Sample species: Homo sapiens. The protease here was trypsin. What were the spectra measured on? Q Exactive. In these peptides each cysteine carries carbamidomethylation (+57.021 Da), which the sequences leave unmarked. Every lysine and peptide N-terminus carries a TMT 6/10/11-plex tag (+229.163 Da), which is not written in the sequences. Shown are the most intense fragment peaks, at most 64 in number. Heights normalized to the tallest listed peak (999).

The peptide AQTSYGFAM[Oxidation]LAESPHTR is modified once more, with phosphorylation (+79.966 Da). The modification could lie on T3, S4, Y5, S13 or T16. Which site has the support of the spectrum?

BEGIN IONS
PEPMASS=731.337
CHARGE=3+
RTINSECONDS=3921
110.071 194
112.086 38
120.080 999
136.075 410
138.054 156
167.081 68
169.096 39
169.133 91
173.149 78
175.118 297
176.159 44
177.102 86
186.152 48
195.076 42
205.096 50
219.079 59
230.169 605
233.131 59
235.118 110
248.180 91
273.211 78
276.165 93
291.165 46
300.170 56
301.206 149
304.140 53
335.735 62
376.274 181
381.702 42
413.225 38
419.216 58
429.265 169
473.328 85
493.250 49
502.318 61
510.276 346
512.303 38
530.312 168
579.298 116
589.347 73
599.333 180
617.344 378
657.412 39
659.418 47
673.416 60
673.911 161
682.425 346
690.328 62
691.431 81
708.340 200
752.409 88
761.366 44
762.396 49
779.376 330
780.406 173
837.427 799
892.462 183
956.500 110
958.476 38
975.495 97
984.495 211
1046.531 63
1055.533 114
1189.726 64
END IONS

Site assignment: S13 (AQTSYGFAM[Oxidation]LAES[Phospho]PHTR). For y2+ at 276.165, y3+ at 413.225 and y4+ at 510.276, S13 gives a match and placement on T16 gives none. ion(s): b5+ at 780.406, b6+ at 837.427 and b7+ at 984.495 | fits: S13 | does not fit: Y5. Fits S13, not S4: b4+ at 617.344, b6+ at 837.427 and b7+ at 984.495.

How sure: 99%
Peak assignments: 175.12: y1+ | 276.17: y2+ | 413.23: y3+ | 510.28: y4+ | 301.21: b1+ | 429.27: b2+ | 530.31: b3+ | 617.34: b4+ | 780.41: b5+ | 837.43: b6+ | 984.50: b7+ | 1055.53: b8+ | 493.25: y4-NH3+ | 579.30: y5-H3PO4+ | 708.34: y6-H3PO4+ | 779.38: y7-H3PO4+ | 892.46: y8-H3PO4+ | 512.30: b3-H2O+ | 599.33: b4-H2O+ | 762.40: b5-H2O+ | 273.21: a1+ | 502.32: a3+ | 589.35: a4+ | 752.41: a5+ | 956.50: a7+ | 177.10: GF-CO internal | 205.10: GF internal | 219.08: AM[Oxidation] internal | 235.12: PH internal | 110.07: imm. H | 112.09: imm. R-NH3 | 120.08: imm. F | 136.08: imm. Y | 230.17: tag ion